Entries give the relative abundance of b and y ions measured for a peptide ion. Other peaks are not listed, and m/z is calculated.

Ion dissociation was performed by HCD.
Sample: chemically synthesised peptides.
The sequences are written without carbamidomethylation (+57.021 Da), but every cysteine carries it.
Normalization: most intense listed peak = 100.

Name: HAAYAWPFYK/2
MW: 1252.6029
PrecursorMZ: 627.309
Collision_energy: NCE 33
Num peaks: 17
147.113 30 y1
209.103 81 b2
280.140 14 b3
310.176 50 y2
350.664 12 b6(2+)
399.190 7 b7(2+)
443.204 12 b4
457.245 12 y3
514.241 31 b5
554.297 100 y4
700.320 56 b6
740.377 14 y5
811.414 9 y6
944.441 9 b8
974.477 11 y7
1045.514 25 y8
1116.551 17 y9

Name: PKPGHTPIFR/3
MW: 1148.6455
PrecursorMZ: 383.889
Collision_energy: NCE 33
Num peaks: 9
175.119 51 y1
226.155 11 b2
266.666 7 y4(2+)
322.187 19 y2
435.271 15 y3
532.324 100 y4
633.372 32 y5
827.452 13 y7
924.505 8 y8

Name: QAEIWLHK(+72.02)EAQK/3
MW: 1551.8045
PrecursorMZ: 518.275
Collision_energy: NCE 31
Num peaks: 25
138.089 1 y2(2+)
147.113 66 y1
200.103 15 b2
275.171 14 y2
329.146 7 b3
338.187 14 y5(2+)
346.208 17 y3
406.717 100 y6(2+)
463.259 50 y7(2+)
475.251 16 y4
539.788 1 b8(2+)
556.298 89 y8(2+)
612.840 31 y9(2+)
639.828 12 b10(2+)
675.367 61 y5
677.362 19 y10(2+)
703.857 4 b11(2+)
712.880 16 y11(2+)
812.426 72 y6
878.452 2 b7
925.510 24 y7
1078.568 3 b8
1111.589 5 y8
1207.611 1 b9
1278.648 2 b10

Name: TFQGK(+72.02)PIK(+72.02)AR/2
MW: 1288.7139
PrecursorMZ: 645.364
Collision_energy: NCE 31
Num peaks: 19
175.119 23 y1
246.156 10 y2
249.123 16 b2
328.708 7 y5(2+)
377.182 8 b3
428.766 2 y6(2+)
434.203 6 b4
446.272 9 y3
457.277 1 y7(2+)
559.356 4 y4
594.840 1 y9(2+)
634.320 3 b5
656.409 100 y5
731.372 1 b6
856.525 7 y6
913.547 48 y7
1041.605 19 y8
1115.609 1 b9
1188.674 1 y9